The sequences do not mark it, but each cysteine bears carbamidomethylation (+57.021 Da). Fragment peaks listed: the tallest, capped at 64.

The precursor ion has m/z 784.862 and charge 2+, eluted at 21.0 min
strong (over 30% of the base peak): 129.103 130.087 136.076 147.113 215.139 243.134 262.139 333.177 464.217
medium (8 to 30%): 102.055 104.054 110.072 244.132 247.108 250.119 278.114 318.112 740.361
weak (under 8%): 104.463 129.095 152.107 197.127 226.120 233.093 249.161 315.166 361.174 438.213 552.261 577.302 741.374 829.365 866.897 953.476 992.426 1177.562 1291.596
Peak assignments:
147.113,y1
262.139,y2
333.177,y3
464.217,y4
577.302,y5
740.361,y6
953.476,y8
1177.562,y10
278.114,b2
829.365,b7
992.426,b8
129.103,y1-H2O
130.087,y1-NH3
244.132,y2-H2O
315.166,y3-H2O
250.119,a2
318.112,internal MAD
438.213,internal SHNV
104.054,imm. M
110.072,imm. H
136.076,imm. Y
Assignment: NYNSHNVYIMADK
Confidence: secure, 99%
Other contenders: none close
Mods: none; Molecular formula: C68H101N19O22S; Cleavages seen: 9 of 12; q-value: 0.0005; Species: Aequorea victoria; Peptide ends: one end was not made by the enzyme; Residues whose order the peaks leave open: N1-Y2, S4-H5, N6-V7

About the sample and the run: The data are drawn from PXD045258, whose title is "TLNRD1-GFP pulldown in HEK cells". Organism: Homo sapiens. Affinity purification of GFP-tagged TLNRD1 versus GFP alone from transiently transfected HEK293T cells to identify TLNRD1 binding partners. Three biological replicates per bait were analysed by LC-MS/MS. The sample: strain: HEK293T; material: cell lysate; genotype: transient expression of GFP; treatment: GFP bait (control); medium: DMEM with 10% fetal bovine serum; extract: GFP-Trap pulldown. Proteins were digested with trypsin. Instrument: Orbitrap Fusion Lumos (fragmentation by HCD).